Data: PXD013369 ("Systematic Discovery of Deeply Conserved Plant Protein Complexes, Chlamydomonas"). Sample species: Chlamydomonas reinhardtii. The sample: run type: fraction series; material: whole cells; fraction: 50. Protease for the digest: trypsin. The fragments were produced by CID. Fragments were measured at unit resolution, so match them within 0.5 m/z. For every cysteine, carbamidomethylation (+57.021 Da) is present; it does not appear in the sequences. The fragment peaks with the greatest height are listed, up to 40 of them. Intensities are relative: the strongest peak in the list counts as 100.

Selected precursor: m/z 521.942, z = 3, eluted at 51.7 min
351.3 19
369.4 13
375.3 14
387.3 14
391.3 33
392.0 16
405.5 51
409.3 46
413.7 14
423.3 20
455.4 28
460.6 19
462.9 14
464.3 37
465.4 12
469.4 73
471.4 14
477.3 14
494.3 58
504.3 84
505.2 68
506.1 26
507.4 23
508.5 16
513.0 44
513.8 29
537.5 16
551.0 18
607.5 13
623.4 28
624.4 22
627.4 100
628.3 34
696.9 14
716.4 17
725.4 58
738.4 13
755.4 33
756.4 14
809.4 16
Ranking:
1. FIHGPAWQYLFGK [0.99]
Formula: C79H106N18O16 | Monoisotopic mass: 1562.8034 Da | Explained intensity: 41% | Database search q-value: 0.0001
Peak identities:
- 351.3: y3+
- 464.3: y4+
- 627.4: y5+
- 755.4: y6+
- 471.4: y7++
- 455.4: b4+
- 623.4: b6+
- 809.4: b7+
- 405.5: b7++
- 469.4: b8++
- 551.0: b9++
- 607.5: b10++
- 465.4: y4+ isotope
- 628.3: y5+ isotope
- 756.4: y6+ isotope